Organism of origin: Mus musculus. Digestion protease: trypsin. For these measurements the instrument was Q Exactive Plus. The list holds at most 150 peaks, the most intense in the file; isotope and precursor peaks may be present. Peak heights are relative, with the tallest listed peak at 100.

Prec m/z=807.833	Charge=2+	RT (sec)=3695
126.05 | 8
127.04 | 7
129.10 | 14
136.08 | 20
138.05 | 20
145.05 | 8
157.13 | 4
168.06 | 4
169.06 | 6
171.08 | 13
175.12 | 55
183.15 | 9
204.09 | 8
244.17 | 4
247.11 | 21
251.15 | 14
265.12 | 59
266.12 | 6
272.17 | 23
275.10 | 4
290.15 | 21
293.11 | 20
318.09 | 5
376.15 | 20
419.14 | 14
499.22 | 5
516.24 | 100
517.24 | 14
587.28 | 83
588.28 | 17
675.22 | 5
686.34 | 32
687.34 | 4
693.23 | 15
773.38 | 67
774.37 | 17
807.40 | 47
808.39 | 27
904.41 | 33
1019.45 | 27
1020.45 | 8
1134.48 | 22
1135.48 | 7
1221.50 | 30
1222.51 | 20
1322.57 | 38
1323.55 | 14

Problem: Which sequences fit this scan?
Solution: EYTSDDMSVAPEDR (prob. 99%)

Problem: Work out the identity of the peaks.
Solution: 136.08 imm(Y), 175.12 y1, 265.12 a2, 275.10 b2-H2O, 290.15 y2, 293.11 b2, 318.09 int. SDD, 376.15 b3-H2O, 419.14 int. TSDD, 499.22 y4-NH3, 516.24 y4, 517.24 y4 13C, 587.28 y5, 588.28 y5 13C, 686.34 y6, 693.23 b6-H2O, 773.38 y7, 904.41 y8, 1019.45 y9, 1020.45 y9 13C, 1134.48 y10, 1135.48 y10 13C, 1221.50 y11, 1222.51 y11 13C, 1322.57 y12

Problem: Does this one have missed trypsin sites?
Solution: Zero.

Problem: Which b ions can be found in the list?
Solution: b2.

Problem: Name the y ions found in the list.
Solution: y1, y2, y4, y5, y6, y7, y8, y9, y10, y11 and y12.